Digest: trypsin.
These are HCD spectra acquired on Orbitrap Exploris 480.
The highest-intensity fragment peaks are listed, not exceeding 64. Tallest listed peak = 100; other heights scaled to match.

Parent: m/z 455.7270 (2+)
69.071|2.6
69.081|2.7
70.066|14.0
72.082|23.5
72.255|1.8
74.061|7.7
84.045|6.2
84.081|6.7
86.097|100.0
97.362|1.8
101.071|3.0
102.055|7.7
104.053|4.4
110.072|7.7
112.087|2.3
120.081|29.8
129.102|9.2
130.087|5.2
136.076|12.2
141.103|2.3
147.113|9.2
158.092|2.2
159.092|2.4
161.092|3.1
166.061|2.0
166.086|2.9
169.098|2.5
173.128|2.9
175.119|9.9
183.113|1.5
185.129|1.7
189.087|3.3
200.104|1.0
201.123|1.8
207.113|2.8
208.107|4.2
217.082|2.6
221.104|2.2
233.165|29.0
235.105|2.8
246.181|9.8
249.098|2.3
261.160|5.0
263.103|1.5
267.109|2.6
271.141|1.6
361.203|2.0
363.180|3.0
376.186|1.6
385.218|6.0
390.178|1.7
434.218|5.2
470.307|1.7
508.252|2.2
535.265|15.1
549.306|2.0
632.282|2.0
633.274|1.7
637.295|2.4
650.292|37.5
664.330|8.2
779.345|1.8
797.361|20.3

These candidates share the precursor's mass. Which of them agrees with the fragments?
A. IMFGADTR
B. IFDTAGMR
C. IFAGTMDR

B, peptide IFDTAGMR.

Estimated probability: 99%
Fragment ions: imm. T 74.061, imm. L/I 86.097, imm. M 104.053, imm. R-NH3 112.087, imm. F 120.081, y1-NH3 158.092, y1 175.119, int DT-CO 189.087, int DT 217.082, a2 233.165, b2 261.160, int FD 263.103, y3 363.180, b3 376.186, y7-H2O++ 390.178, y4 434.218, y5 535.265, y6-H2O 632.282, y6 650.292, y7-H2O 779.345, y7 797.361